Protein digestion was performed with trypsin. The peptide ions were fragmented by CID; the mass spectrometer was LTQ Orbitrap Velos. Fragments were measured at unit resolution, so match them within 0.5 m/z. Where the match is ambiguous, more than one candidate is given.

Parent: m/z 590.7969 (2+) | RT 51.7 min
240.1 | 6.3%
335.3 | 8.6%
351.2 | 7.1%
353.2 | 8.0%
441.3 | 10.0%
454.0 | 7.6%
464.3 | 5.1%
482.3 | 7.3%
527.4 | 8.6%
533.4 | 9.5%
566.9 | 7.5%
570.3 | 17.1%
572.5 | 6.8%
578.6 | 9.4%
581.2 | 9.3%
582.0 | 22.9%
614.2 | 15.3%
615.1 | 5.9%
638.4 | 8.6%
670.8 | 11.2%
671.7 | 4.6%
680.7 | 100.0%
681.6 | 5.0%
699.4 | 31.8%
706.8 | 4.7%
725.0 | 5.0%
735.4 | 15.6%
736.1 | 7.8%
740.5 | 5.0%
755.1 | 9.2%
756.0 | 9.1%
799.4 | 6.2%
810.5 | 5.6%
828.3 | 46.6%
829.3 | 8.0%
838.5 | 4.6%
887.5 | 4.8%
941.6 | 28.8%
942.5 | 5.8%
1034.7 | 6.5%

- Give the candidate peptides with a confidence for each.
  [-17.0265]-QKLEEEFFK (confidence 0.99)

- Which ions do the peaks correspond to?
  441.3 → y3
570.3 → y4
699.4 → y5
828.3 → y6
941.6 → y7
240.1 → b2
353.2 → b3
482.3 → b4
740.5 → b6
887.5 → b7
1034.7 → b8
810.5 → y6-H2O
335.3 → b3-H2O
464.3 → b4-H2O
582.0 → precursor-H2O^2
829.3 → y6 iso1
942.5 → y7 iso1

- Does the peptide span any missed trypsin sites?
  1, located after K2.